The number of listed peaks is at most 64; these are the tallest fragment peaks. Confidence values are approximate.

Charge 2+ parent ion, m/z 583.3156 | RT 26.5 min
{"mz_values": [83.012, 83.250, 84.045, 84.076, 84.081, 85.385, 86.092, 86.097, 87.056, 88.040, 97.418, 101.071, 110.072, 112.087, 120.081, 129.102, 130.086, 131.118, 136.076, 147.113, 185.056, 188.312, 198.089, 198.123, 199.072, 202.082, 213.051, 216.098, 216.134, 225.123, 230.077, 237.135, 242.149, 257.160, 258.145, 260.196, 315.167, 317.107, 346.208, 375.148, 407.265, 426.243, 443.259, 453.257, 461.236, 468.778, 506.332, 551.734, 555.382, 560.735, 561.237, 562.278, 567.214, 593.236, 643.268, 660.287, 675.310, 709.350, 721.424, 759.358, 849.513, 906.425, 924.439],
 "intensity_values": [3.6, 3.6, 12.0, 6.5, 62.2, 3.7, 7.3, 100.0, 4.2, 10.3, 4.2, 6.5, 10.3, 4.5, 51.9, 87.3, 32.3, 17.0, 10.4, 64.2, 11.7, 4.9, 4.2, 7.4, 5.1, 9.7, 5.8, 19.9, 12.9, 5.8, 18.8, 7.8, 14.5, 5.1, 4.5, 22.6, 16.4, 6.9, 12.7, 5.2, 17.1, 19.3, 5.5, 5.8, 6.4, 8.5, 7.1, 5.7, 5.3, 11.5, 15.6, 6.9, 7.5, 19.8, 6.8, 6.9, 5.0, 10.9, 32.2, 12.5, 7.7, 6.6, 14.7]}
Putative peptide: DNSKSQVFLK
Estimated confidence: 99%
Calculated monoisotopic mass: 1164.6139 Da
Error: +2.4 ppm
Share of listed intensity explained: 70%
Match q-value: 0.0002
Order not shown by the fragments: D1-N2, S5-Q6
Explained peaks: 147.11 = y1+, 260.20 = y2+, 407.27 = y3+, 506.33 = y4+, 721.42 = y6+, 849.51 = y7+, 468.78 = y8++, 230.08 = b2+, 317.11 = b3+, 660.29 = b6+, 759.36 = b7+, 906.43 = b8+, 129.10 = y1-H2O+, 130.09 = y1-NH3+, 213.05 = b2-NH3+, 643.27 = b6-NH3+, 88.04 = a1+, 202.08 = a2+, 198.09 = SQ-H2O internal, 198.12 = SK-H2O internal, 216.10 = SQ internal, 216.13 = SK internal, 315.17 = SQV internal, 443.26 = KSQV internal, 84.05 = imm. Q-NH3, 84.08 = imm. K-NH3, 86.10 = imm. L/I, 87.06 = imm. N, 101.07 = imm. Q, 120.08 = imm. F

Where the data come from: The peptides come from proteins digested with trypsin. Which instrument and fragmentation? Q Exactive and HCD.